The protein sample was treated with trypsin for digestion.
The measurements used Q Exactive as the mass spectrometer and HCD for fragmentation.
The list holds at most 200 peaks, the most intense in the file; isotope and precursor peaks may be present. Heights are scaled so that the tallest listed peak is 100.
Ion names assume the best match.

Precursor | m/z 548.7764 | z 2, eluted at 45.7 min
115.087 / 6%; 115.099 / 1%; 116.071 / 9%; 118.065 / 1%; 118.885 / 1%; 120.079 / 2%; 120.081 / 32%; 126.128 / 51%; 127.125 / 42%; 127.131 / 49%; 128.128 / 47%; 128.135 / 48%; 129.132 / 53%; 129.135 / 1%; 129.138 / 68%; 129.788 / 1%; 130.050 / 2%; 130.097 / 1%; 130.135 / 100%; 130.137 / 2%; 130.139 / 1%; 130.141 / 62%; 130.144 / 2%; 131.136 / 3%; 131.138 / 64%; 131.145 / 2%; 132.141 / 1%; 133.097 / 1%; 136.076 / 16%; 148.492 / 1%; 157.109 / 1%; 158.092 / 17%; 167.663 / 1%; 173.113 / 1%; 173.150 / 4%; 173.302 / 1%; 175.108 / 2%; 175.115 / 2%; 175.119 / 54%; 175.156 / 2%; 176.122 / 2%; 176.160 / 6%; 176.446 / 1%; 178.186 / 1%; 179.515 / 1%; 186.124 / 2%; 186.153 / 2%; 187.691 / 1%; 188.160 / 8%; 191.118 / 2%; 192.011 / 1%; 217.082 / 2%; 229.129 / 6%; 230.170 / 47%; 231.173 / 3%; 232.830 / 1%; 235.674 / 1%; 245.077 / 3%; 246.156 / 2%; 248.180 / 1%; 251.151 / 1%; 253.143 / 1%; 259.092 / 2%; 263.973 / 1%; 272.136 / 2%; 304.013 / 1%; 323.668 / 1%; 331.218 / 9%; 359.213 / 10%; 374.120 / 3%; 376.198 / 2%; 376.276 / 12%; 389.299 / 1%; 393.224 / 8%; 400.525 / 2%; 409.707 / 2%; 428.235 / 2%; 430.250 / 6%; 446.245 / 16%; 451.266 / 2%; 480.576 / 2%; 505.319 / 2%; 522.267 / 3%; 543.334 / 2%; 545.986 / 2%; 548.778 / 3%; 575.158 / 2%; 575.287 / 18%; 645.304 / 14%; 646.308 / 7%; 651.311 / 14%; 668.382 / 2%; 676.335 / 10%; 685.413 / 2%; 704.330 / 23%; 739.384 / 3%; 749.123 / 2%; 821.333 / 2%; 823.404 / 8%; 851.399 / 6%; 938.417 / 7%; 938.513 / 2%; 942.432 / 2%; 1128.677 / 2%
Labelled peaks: 175.119 -> y1, 246.156 -> y2, 393.224 -> y3, 522.267 -> y4, 651.311 -> y5, 331.218 -> b1, 446.245 -> b2, 575.287 -> b3, 704.330 -> b4, 851.399 -> b5, 157.109 -> y1-H2O, 158.092 -> y1-NH3, 229.129 -> y2-NH3, 376.198 -> y3-NH3, 428.235 -> b2-H2O, 676.335 -> a4, 823.404 -> a5, 548.778 -> p^2, 217.082 -> internal-DE-CO, 245.077 -> internal-DE, 259.092 -> internal-EE, 374.120 -> internal-DEE, 120.081 -> imm F, 230.170 -> cleaved tag, 126.128 -> reporter ion, 127.125 -> reporter ion, 127.131 -> reporter ion, 128.128 -> reporter ion, 128.135 -> reporter ion, 129.132 -> reporter ion, 129.135 -> reporter ion, 129.138 -> reporter ion, 130.135 -> reporter ion, 130.137 -> reporter ion, 130.139 -> reporter ion, 130.141 -> reporter ion, 130.144 -> reporter ion, 131.136 -> reporter ion, 131.138 -> reporter ion, 131.145 -> reporter ion, 132.141 -> reporter ion iso1, 176.122 -> y1 iso1, 231.173 -> cleaved tag iso1
Top candidate: [+229.1629]-TDEEFAR [high]
Modified residues: a TMT 6/10/11-plex tag on the N-terminus
Calculated monoisotopic mass: 1095.5399 Da
Mass error: -1.5 ppm
Matched intensity: 83%
Cleavages seen: 6 of 6
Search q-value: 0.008
Precursor neutral mass: 1095.538 Da
Order not fixed by the main ion series: none